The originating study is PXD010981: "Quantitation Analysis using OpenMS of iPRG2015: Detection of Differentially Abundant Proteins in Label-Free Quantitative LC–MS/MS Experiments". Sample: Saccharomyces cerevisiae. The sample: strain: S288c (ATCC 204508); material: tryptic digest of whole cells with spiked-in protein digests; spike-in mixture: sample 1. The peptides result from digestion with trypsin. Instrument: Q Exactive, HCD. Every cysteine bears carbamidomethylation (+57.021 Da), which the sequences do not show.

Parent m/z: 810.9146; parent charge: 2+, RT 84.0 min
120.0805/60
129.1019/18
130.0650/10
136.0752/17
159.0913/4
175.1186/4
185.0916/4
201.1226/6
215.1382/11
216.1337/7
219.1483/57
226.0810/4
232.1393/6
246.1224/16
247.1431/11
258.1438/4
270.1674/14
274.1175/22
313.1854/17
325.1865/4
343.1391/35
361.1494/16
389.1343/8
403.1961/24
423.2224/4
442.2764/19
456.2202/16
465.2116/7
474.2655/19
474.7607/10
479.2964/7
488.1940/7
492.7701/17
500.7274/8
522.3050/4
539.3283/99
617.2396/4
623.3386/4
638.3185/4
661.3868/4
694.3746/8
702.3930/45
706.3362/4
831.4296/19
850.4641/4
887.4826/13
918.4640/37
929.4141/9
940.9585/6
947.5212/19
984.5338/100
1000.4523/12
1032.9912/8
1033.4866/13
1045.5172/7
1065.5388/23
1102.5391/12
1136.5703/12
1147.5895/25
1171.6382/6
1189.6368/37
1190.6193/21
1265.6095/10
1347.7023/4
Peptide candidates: {"SWSIYPPEVQSSLK": "high, 90%"}
PTMs: none; Monoisotopic mass: 1619.8195 Da; Intensity explained: 29%; Bond coverage: 6 of 13; Protein match: tRNA (uracil-O(2)-)-methyltransferase (TRM44, Q02648); Position in protein: 351-364; Species: Saccharomyces cerevisiae; Measured neutral mass: 1619.815 Da; Order not shown by the fragments: S1-W2, P7-E8, V9-K14
Marked peaks: 661.3868 is y6; 887.4826 is y8; 984.5338 is y9; 492.7701 is y9++; 1147.5895 is y10; 1347.7023 is y12; 274.1175 is b2; 361.1494 is b3; 129.1019 is y1-H2O; 343.1391 is b3-H2O; 456.2202 is b4-H2O; 246.1224 is a2; 423.2224 is PPEV internal; 136.0752 is imm. Y; 159.0913 is imm. W